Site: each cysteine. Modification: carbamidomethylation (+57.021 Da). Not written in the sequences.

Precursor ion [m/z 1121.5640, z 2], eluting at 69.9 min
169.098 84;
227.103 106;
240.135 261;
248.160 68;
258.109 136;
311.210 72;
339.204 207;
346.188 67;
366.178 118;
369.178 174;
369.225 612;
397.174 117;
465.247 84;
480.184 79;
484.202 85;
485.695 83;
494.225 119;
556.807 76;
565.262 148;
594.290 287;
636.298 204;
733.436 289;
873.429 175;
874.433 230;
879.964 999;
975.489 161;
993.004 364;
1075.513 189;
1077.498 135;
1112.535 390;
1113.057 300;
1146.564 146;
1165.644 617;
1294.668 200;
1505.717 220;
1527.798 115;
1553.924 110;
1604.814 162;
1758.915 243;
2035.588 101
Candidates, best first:
1. QEPEPGPNVEPSFTPPAVPPR | probable
Molecular formula: C101H152N26O32
Precursor mass error: +3.1 ppm
Share of listed intensity explained: 63%
Backbone bonds with an ion: 7 of 20
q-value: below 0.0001
From protein: Microtubule-associated protein 1A (Map1a, Q9QYR6)
Species: Mus musculus
Order not fixed by the main ion series: Q1-E2, P3-E4, P5-G6, P7-V9, P11-T14, P15-V18, P19-R21
Annotation: y3 at 369.225, y7 at 733.436, y11 at 1165.644, y12 at 1294.668, y15 at 1604.814, y17 at 1758.915, y17++ at 879.964, y19++ at 993.004, b2 at 258.109, b4 at 484.202, b10 at 1077.498, prec-H2O++ at 1112.535, prec-NH3++ at 1113.057, int. PA at 169.098, int. EP at 227.103, int. PGPN at 366.178, int. PGPNV at 465.247, int. PGPNVE at 594.290

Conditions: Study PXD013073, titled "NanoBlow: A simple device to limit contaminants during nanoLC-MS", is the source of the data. Species of origin: Mus musculus. Recorded for this sample: material: brain tryptic digest; dose: 100 ng peptide injected. Proteolysis was carried out with trypsin. Spectra were acquired by HCD fragmentation; the instrument was Q Exactive.